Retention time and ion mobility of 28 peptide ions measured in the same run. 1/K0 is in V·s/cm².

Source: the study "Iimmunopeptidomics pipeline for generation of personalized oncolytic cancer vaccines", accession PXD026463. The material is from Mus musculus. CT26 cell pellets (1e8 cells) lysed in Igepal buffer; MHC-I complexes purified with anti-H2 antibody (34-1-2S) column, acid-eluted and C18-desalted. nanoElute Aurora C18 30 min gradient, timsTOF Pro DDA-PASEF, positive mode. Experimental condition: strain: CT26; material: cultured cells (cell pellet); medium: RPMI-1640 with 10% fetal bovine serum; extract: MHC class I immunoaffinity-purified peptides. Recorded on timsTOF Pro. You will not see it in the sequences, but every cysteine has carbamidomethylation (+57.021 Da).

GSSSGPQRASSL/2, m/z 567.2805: 8.6 min, 1/K0 0.873
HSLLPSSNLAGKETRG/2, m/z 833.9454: 12.6 min, 1/K0 1.130
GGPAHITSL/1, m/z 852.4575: 13.5 min, 1/K0 1.097
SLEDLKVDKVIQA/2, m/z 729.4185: 20.2 min, 1/K0 1.054
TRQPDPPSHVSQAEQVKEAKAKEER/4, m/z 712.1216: 9.5 min, 1/K0 1.008
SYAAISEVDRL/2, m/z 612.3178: 20.2 min, 1/K0 0.944
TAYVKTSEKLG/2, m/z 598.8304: 10.6 min, 1/K0 0.964
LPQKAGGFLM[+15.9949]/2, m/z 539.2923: 16.3 min, 1/K0 0.883
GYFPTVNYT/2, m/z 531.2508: 23.2 min, 1/K0 0.849
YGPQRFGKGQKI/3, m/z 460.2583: 9.9 min, 1/K0 0.781
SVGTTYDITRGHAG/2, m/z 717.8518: 12.4 min, 1/K0 1.041
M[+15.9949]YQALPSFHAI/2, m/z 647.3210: 22.2 min, 1/K0 0.954
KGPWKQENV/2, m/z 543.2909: 9.4 min, 1/K0 0.894
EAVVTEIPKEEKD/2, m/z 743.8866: 14.7 min, 1/K0 1.073
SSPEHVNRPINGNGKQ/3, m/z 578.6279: 3.5 min, 1/K0 0.813
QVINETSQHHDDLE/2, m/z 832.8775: 11.4 min, 1/K0 1.079
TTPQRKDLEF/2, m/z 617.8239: 12.4 min, 1/K0 0.940
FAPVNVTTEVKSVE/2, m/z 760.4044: 20.4 min, 1/K0 1.050
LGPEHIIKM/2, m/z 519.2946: 16.0 min, 1/K0 0.847
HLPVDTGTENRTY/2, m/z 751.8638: 13.1 min, 1/K0 1.037
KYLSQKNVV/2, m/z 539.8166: 10.3 min, 1/K0 0.906
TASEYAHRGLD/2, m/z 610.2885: 9.7 min, 1/K0 0.951
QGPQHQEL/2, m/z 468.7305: 3.3 min, 1/K0 0.818
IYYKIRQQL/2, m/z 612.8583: 14.4 min, 1/K0 0.987
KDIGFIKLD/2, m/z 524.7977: 19.7 min, 1/K0 0.894
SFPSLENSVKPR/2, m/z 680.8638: 15.5 min, 1/K0 1.052
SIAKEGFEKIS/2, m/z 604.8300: 12.9 min, 1/K0 0.965
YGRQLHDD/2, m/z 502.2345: 9.8 min, 1/K0 0.855